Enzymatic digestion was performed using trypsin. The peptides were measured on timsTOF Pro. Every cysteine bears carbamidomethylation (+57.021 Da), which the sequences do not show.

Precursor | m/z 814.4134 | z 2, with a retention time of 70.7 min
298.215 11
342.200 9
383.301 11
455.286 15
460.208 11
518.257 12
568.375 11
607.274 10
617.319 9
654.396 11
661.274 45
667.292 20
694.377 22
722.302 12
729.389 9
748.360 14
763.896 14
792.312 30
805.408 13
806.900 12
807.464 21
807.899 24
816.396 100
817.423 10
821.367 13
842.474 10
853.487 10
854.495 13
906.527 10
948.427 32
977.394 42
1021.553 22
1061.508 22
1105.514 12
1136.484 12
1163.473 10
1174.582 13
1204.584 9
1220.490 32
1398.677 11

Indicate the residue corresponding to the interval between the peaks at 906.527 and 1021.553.
The two peaks differ by 115.026; this matches aspartate (D), residue mass 115.027.

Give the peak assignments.
- y6, 694.377
- y7, 807.464
- y8, 906.527
- y9, 1021.553
- y12, 1398.677
- y13++, 763.896
- b4, 460.208
- b5, 607.274
- b6, 722.302
- b7, 821.367
- prec-H2O++, 805.408

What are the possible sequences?
TKDDFDVLYAALEK, secure